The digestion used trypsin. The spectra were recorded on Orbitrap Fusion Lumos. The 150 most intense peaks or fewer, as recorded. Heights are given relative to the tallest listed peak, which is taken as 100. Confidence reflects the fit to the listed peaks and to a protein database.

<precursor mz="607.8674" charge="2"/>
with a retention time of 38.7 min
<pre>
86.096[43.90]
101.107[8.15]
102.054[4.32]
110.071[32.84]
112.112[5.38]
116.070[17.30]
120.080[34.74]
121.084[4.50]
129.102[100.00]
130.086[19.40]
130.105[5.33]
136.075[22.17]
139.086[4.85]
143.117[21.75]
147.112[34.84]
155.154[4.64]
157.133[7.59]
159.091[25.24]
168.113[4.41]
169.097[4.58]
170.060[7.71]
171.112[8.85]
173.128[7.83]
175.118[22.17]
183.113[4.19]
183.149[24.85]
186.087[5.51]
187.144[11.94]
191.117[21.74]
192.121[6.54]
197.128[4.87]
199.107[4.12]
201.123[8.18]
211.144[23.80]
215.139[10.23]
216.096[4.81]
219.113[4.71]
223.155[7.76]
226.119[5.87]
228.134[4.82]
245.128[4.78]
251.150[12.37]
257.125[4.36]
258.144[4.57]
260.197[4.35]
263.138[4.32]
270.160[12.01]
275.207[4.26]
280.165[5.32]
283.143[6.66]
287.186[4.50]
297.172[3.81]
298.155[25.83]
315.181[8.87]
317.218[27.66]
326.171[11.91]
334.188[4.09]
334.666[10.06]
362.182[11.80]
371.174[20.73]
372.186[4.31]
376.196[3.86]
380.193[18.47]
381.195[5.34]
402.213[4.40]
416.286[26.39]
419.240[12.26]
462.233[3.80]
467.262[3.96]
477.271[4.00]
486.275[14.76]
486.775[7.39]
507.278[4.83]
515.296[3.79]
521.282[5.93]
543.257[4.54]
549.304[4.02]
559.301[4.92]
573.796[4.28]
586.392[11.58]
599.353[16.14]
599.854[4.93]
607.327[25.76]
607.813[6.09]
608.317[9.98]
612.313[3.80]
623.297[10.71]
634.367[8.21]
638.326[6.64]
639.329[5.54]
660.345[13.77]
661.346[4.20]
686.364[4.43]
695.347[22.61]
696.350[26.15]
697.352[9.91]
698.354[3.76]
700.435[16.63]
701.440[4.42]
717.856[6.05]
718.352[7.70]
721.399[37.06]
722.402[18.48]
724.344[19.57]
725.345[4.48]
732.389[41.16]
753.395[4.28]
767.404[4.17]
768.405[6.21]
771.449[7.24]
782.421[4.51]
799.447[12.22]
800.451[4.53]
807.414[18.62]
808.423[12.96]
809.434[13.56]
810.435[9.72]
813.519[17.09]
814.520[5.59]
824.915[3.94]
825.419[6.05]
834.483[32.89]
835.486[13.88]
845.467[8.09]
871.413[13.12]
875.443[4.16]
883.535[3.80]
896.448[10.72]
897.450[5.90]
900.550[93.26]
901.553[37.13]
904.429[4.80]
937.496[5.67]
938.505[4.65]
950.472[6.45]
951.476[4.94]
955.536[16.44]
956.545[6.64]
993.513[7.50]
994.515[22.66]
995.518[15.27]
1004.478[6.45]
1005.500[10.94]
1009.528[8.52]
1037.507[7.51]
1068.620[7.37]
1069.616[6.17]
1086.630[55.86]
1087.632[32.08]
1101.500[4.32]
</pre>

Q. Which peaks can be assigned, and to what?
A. imm. L/I at 86.10; a1+ at 101.11; y1-H2O+ at 129.10; y1-NH3+ at 130.09; y1-H2O+ M+1 at 130.11; y1+ at 147.11; imm. W at 159.09; y2+ at 260.20; a2+ at 287.19; b2-H2O+ at 297.17; b2-NH3+ at 298.16; b2+ at 315.18; y3+ at 317.22; SLNG internal at 372.19; b3+ at 402.21; y4+ at 416.29; b4+ at 515.30; y6+ at 586.39; precursor-NH3++ at 599.35; precursor-NH3++ M+1 at 599.85; b5-NH3+ at 612.31; b6+ at 686.36; y7+ at 700.44; y7+ M+1 at 701.44; a7+ at 771.45; b7-NH3+ at 782.42; b7+ at 799.45; b7+ M+1 at 800.45; y8+ at 813.52; y8+ M+1 at 814.52; y9+ at 900.55; y9+ M+1 at 901.55; b9+ at 955.54; b9+ M+1 at 956.55; b10+ at 1068.62; b10+ M+1 at 1069.62; y10+ at 1086.63; y10+ M+1 at 1087.63

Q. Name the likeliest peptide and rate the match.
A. KWSLNGIVGIK
How sure: almost certain
Probably co-isolated: AFGGALGGFTTGR, 2+, precursor 606.31. Ions: y1+ at 175.12; b2+ at 219.11; y6+ at 638.33; y7+ at 695.35; y11+ at 993.51; b12+ at 1037.51